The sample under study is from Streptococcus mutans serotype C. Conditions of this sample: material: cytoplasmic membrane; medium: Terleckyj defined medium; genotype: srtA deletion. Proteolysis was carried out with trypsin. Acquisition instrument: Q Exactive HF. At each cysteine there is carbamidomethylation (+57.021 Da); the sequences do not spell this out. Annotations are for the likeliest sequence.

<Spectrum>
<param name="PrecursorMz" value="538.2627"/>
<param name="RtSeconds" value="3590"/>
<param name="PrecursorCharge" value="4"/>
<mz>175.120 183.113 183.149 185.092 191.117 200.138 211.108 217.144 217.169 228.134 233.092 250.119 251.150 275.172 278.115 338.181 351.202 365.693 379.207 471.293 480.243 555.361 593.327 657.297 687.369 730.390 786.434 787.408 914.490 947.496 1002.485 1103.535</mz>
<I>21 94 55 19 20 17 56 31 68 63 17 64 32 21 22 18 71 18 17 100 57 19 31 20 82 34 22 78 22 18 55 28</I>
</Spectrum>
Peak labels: 787.408 [y7] | 351.202 [y3] | 228.134 [b2] | 480.243 [y4] | 211.108 [b2-NH3] | 1002.485 [y9] | 730.390 [y6] | 593.327 [y5] | 1103.535 [y10] | 365.693 [y6++] | 200.138 [a2] | 379.207 [int(LHQ)]
Suggested sequence: LNYDLHQYTSQGHIEGFK
How sure: 90%
Error: -0.5 ppm; Share of listed intensity explained: 41%; From protein: Glycoside hydrolase family 25 protein (IGS65_004515, A0AAX1K624); Location: 238-255; Precursor neutral mass: 2149.022 Da; Stretches of unproven order: L1-N2, Y3-Y8, S10-Q11, G16-K18